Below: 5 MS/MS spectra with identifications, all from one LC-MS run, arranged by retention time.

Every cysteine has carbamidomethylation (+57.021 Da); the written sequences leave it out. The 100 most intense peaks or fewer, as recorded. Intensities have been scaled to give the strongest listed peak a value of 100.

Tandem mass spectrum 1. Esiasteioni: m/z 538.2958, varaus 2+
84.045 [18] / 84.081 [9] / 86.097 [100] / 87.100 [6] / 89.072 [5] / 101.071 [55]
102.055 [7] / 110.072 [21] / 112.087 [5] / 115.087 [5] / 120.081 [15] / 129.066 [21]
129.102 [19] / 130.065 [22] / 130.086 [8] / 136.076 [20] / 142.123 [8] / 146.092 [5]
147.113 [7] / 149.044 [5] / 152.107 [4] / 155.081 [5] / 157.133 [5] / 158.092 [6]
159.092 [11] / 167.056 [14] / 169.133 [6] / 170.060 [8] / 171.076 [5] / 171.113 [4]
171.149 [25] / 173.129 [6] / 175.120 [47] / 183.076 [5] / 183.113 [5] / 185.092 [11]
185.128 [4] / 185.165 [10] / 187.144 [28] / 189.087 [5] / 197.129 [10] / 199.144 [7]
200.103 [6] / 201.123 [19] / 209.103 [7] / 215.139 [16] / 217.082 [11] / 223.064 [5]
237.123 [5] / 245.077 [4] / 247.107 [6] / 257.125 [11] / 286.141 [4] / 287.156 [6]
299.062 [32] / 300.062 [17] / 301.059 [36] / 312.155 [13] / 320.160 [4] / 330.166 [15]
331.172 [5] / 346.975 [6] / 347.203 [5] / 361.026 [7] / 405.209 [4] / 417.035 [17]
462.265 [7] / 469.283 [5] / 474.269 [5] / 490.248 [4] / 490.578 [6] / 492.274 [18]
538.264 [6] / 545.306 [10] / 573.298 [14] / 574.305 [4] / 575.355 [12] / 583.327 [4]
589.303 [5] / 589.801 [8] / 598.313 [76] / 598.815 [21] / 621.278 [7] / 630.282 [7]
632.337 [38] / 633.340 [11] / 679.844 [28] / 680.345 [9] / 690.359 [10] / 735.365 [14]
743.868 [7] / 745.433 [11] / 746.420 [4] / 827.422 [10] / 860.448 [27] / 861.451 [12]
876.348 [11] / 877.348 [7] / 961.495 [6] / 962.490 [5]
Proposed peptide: LTDISAAVER at M+1
Estimated confidence: 0.99
Other candidates: none close
What each peak is: 175.120 -> y1 | 474.269 -> y4 | 545.306 -> y5 | 632.337 -> y6 | 860.448 -> y8 | 961.495 -> y9 | 215.139 -> b2 | 330.166 -> b3 | 158.092 -> y1-NH3 | 197.129 -> b2-H2O | 312.155 -> b3-H2O | 187.144 -> a2 | 84.045 -> immonium E-H2O | 86.097 -> immonium L/I | 102.055 -> immonium E | 112.087 -> immonium R-NH3 | 87.100 -> immonium L/I+i | 331.172 -> b3+i | 633.340 -> y6+i | 861.451 -> y8+i

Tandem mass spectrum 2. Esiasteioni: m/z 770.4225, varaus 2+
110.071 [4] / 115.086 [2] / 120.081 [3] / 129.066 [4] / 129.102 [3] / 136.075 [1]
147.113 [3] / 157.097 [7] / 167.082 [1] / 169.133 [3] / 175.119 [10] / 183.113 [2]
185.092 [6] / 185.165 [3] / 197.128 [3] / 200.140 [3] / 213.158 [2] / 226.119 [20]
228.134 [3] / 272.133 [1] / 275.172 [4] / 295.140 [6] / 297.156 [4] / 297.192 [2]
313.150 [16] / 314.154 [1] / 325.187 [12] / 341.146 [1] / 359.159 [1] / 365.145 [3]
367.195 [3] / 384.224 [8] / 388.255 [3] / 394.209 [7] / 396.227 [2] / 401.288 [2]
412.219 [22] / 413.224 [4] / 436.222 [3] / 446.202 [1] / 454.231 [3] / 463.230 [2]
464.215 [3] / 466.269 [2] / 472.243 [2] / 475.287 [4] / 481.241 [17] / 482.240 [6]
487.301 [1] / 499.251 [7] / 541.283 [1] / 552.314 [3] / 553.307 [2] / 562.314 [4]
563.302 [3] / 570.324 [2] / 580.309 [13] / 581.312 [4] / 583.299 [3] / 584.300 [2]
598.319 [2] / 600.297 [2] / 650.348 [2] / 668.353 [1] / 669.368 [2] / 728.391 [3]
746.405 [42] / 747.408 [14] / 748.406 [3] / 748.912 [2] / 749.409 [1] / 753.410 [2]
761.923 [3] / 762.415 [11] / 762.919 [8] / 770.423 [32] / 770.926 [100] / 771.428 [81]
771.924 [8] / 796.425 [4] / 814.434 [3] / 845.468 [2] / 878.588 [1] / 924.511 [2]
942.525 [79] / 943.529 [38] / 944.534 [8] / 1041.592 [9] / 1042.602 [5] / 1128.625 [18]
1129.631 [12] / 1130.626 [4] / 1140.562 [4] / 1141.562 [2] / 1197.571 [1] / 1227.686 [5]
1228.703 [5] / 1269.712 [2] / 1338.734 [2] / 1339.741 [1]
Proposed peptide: SPQVSVPVPSSSIGAK
Estimated confidence: 0.99
Other candidates: none close
What each peak is: 147.113 -> y1 | 275.172 -> y3 | 388.255 -> y4 | 475.287 -> y5 | 562.314 -> y6 | 746.405 -> y8 | 845.468 -> y9 | 942.525 -> y10 | 1041.592 -> y11 | 1128.625 -> y12 | 1227.686 -> y13 | 185.092 -> b2 | 313.150 -> b3 | 412.219 -> b4 | 499.251 -> b5 | 598.319 -> b6 | 129.102 -> y1-H2O | 200.140 -> y2-H2O | 728.391 -> y8-H2O | 924.511 -> y10-H2O | 1338.734 -> y14-NH3 | 669.368 -> y14-H2O²⁺ | 167.082 -> b2-H2O | 295.140 -> b3-H2O | 394.209 -> b4-H2O | 481.241 -> b5-H2O | 580.309 -> b6-H2O | 157.097 -> a2 | 384.224 -> a4 | 570.324 -> a6 | 770.423 -> precursor²⁺ | 129.066 -> int GA | 169.133 -> int VP-CO | 197.128 -> int VP | 226.119 -> int PQ | 228.134 -> int QV | 325.187 -> int PQV | 359.159 -> int PSSS | 472.243 -> int PSSSI | 314.154 -> b3+i | 413.224 -> b4+i | 482.240 -> b5-H2O+i | 581.312 -> b6-H2O+i | 747.408 -> y8+i | 748.406 -> y8+2i | 749.409 -> y8+3i | 943.529 -> y10+i | 944.534 -> y10+2i | 1042.602 -> y11+i | 1129.631 -> y12+i | 1130.626 -> y12+2i | 1339.741 -> y14-NH3+i

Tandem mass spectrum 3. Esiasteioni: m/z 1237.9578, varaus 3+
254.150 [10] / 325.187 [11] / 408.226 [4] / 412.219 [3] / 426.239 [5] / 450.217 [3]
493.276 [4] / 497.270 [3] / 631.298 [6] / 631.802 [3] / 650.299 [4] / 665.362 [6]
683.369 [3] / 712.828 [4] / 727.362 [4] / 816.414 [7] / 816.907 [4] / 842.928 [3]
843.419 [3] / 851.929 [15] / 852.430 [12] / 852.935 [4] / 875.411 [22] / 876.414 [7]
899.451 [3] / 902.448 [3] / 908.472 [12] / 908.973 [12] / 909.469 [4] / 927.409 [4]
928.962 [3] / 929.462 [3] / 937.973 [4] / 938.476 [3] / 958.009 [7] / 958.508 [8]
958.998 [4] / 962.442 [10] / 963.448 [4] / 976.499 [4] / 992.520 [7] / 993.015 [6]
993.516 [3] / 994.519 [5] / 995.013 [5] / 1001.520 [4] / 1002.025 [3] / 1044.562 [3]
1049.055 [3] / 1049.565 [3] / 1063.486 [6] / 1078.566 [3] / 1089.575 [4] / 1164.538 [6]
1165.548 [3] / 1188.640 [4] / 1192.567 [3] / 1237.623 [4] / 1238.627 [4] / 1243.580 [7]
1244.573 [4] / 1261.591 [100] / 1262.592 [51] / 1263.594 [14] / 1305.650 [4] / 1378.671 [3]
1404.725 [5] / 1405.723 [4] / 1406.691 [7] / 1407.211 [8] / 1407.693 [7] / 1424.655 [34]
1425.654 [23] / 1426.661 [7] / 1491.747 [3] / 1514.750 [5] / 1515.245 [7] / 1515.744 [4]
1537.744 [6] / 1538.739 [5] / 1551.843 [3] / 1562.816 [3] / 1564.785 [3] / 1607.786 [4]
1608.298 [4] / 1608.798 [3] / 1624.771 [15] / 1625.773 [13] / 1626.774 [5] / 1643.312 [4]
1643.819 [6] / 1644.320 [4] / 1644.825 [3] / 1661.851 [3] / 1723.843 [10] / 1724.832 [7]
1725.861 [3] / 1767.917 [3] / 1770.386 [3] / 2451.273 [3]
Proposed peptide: ATPGVASVSEPRPSPNGQAAIVSLYPTTSPQAEDTSK at M+1
Estimated confidence: 0.99
Other candidates: none close
What each peak is: 450.217 -> y4 | 650.299 -> y6 | 875.411 -> y8 | 962.442 -> y9 | 1063.486 -> y10 | 1164.538 -> y11 | 1261.591 -> y12 | 631.298 -> y12²⁺ | 1424.655 -> y13 | 712.828 -> y13²⁺ | 1537.744 -> y14 | 1624.771 -> y15 | 1723.843 -> y16 | 1406.691 -> y27²⁺ | 1514.750 -> y29²⁺ | 1607.786 -> y31²⁺ | 1643.312 -> y32²⁺ | 426.239 -> b5 | 497.270 -> b6 | 683.369 -> b8 | 899.451 -> b10 | 902.448 -> b19²⁺ | 937.973 -> b20²⁺ | 994.519 -> b21²⁺ | 1243.580 -> y12-H2O | 408.226 -> b5-H2O | 665.362 -> b8-H2O | 928.962 -> b20-H2O²⁺ | 1078.566 -> b23-H2O²⁺ | 1237.623 -> precursor³⁺ | 254.150 -> int PGV | 325.187 -> int PGVA | 412.219 -> int PGVAS | 631.802 -> y12²⁺+i | 876.414 -> y8+i | 929.462 -> b20-H2O²⁺+i | 938.476 -> b20²⁺+i | 963.448 -> y9+i | 995.013 -> b21²⁺+i | 1165.548 -> y11+i | 1244.573 -> y12-H2O+i | 1262.592 -> y12+i | 1263.594 -> y12+2i | 1425.654 -> y13+i | 1426.661 -> y13+2i | 1515.245 -> y29²⁺+i | 1515.744 -> y29²⁺+2i | 1538.739 -> y14+i | 1608.298 -> y31²⁺+i | 1608.798 -> y31²⁺+2i | 1625.773 -> y15+i | 1626.774 -> y15+2i | 1643.819 -> y32²⁺+i | 1644.320 -> y32²⁺+2i | 1644.825 -> y32²⁺+3i | 1724.832 -> y16+i

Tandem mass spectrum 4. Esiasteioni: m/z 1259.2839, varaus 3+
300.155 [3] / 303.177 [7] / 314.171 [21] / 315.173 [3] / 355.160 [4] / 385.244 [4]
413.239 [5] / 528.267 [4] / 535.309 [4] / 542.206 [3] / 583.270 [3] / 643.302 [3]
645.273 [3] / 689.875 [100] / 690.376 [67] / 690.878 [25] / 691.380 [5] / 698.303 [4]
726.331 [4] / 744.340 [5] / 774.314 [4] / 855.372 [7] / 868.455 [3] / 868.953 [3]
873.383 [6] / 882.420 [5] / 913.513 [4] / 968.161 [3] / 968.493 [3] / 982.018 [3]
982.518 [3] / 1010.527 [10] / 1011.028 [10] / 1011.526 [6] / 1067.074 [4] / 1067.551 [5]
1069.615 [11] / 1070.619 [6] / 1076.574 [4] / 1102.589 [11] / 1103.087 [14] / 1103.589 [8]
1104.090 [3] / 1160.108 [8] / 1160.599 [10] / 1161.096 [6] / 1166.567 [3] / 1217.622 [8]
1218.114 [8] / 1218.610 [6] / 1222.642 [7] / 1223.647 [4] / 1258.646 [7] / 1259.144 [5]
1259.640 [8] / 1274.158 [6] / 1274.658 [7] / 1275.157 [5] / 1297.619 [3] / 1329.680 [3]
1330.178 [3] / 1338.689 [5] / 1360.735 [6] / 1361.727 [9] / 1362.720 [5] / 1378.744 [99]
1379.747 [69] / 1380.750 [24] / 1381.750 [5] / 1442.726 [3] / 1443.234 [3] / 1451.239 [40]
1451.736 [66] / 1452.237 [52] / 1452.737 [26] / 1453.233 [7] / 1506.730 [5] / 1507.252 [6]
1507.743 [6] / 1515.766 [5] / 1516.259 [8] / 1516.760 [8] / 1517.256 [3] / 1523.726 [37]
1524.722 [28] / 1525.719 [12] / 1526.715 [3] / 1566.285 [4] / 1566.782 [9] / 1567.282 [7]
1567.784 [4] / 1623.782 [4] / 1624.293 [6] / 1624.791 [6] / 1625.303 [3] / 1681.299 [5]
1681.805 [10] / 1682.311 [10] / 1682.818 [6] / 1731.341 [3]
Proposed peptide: LAEVDDTEPEQLDDALGGAVELDPPDRPLSLAEQR at M+2
Estimated confidence: 0.99
Other candidates: none close
What each peak is: 303.177 -> y2 | 913.513 -> y8 | 1069.615 -> y9 | 535.309 -> y9²⁺ | 1378.744 -> y12 | 689.875 -> y12²⁺ | 868.455 -> y15²⁺ | 982.018 -> y18²⁺ | 1010.527 -> y19²⁺ | 1067.074 -> y20²⁺ | 1102.589 -> y21²⁺ | 1160.108 -> y22²⁺ | 1217.622 -> y23²⁺ | 1274.158 -> y24²⁺ | 1451.239 -> y27²⁺ | 1515.766 -> y28²⁺ | 1566.285 -> y29²⁺ | 1623.782 -> y30²⁺ | 1681.299 -> y31²⁺ | 314.171 -> b3 | 413.239 -> b4 | 528.267 -> b5 | 643.302 -> b6 | 744.340 -> b7 | 873.383 -> b8 | 1360.735 -> y12-H2O | 1361.727 -> y12-NH3 | 1329.680 -> y25-NH3²⁺ | 1442.726 -> y27-NH3²⁺ | 1506.730 -> y28-H2O²⁺ | 1507.252 -> y28-NH3²⁺ | 726.331 -> b7-H2O | 855.372 -> b8-H2O | 385.244 -> a4 | 300.155 -> int AEV | 355.160 -> int PEQ | 583.270 -> int PEQLD | 698.303 -> int PEQLDD | 315.173 -> b3+i | 690.376 -> y12²⁺+i | 690.878 -> y12²⁺+2i | 691.380 -> y12²⁺+3i | 868.953 -> y15²⁺+i | 982.518 -> y18²⁺+i | 1011.028 -> y19²⁺+i | 1011.526 -> y19²⁺+2i | 1070.619 -> y9+i | 1103.087 -> y21²⁺+i | 1103.589 -> y21²⁺+2i | 1104.090 -> y21²⁺+3i | 1218.114 -> y23²⁺+i | 1218.610 -> y23²⁺+2i | 1274.658 -> y24²⁺+i | 1275.157 -> y24²⁺+2i | 1330.178 -> y25-NH3²⁺+i | 1362.720 -> y12-NH3+i | 1379.747 -> y12+i | 1380.750 -> y12+2i | 1381.750 -> y12+3i | 1443.234 -> y27-NH3²⁺+i | 1451.736 -> y27²⁺+i | 1452.237 -> y27²⁺+2i | 1452.737 -> y27²⁺+3i | 1507.743 -> y28-NH3²⁺+i | 1516.259 -> y28²⁺+i | 1516.760 -> y28²⁺+2i | 1517.256 -> y28²⁺+3i | 1566.782 -> y29²⁺+i | 1567.282 -> y29²⁺+2i | 1567.784 -> y29²⁺+3i | 1624.293 -> y30²⁺+i | 1624.791 -> y30²⁺+2i | 1625.303 -> y30²⁺+3i | 1681.805 -> y31²⁺+i | 1682.311 -> y31²⁺+2i | 1682.818 -> y31²⁺+3i

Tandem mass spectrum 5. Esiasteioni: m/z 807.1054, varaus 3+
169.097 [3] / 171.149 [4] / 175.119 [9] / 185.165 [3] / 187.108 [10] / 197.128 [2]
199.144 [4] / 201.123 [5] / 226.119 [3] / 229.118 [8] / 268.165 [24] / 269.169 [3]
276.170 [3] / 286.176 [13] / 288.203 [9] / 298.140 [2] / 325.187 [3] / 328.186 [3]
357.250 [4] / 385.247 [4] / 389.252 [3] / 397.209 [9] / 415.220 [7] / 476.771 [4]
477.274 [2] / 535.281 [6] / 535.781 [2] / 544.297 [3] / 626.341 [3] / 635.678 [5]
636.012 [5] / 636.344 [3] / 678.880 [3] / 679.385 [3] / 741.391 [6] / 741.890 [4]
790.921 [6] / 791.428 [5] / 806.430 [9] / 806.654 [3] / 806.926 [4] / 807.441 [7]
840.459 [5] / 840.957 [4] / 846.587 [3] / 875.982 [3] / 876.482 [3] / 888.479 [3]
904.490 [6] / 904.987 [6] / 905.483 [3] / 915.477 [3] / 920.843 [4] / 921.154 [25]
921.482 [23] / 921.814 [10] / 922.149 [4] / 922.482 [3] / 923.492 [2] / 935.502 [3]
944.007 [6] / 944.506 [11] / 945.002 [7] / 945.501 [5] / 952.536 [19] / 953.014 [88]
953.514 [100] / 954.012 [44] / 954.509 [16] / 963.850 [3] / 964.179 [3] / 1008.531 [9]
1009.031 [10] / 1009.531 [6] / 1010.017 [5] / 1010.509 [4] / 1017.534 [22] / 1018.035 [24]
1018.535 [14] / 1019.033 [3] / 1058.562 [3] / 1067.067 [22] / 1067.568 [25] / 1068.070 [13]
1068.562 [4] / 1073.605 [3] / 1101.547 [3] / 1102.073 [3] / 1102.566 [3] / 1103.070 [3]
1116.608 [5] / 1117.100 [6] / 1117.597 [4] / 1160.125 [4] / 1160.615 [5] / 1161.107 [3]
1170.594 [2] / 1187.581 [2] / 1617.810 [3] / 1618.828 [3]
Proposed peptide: VSVVEPGAVVTELADHLREEIR at M+1
Estimated confidence: 0.99
Other candidates: none close
What each peak is: 175.119 -> y1 | 288.203 -> y2 | 952.536 -> y7 | 476.771 -> y7²⁺ | 626.341 -> y10²⁺ | 741.391 -> y12²⁺ | 790.921 -> y13²⁺ | 840.459 -> y14²⁺ | 875.982 -> y15²⁺ | 904.490 -> y16²⁺ | 953.014 -> y17²⁺ | 1017.534 -> y18²⁺ | 1067.067 -> y19²⁺ | 1116.608 -> y20²⁺ | 1160.125 -> y21²⁺ | 187.108 -> b2 | 286.176 -> b3 | 385.247 -> b4 | 935.502 -> y7-NH3 | 944.007 -> y17-H2O²⁺ | 944.506 -> y17-NH3²⁺ | 1008.531 -> y18-H2O²⁺ | 1058.562 -> y19-NH3²⁺ | 169.097 -> b2-H2O | 268.165 -> b3-H2O | 357.250 -> a4 | 171.149 -> int VV-CO | 199.144 -> int VV | 201.123 -> int VT | 226.119 -> int PGA | 229.118 -> int VE | 325.187 -> int PGAV | 328.186 -> int VVE | 415.220 -> int SVVE | 269.169 -> b3-H2O+i | 477.274 -> y7²⁺+i | 741.890 -> y12²⁺+i | 791.428 -> y13²⁺+i | 840.957 -> y14²⁺+i | 876.482 -> y15²⁺+i | 904.987 -> y16²⁺+i | 905.483 -> y16²⁺+2i | 945.002 -> y17-NH3²⁺+i | 945.501 -> y17-NH3²⁺+2i | 953.514 -> y17²⁺+i | 954.012 -> y17²⁺+2i | 954.509 -> y17²⁺+3i | 1009.031 -> y18-H2O²⁺+i | 1009.531 -> y18-H2O²⁺+2i | 1018.035 -> y18²⁺+i | 1018.535 -> y18²⁺+2i | 1019.033 -> y18²⁺+3i | 1067.568 -> y19²⁺+i | 1068.070 -> y19²⁺+2i | 1117.100 -> y20²⁺+i | 1117.597 -> y20²⁺+2i

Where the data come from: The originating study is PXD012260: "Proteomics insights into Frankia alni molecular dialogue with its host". The specimen is from Frankia alni ACN14a. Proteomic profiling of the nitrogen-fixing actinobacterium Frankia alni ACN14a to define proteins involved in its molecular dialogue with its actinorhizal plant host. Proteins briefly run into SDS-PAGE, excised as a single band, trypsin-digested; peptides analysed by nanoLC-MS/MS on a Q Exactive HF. Recorded for this sample: strain: ACN14a. Protein digestion was performed with trypsin.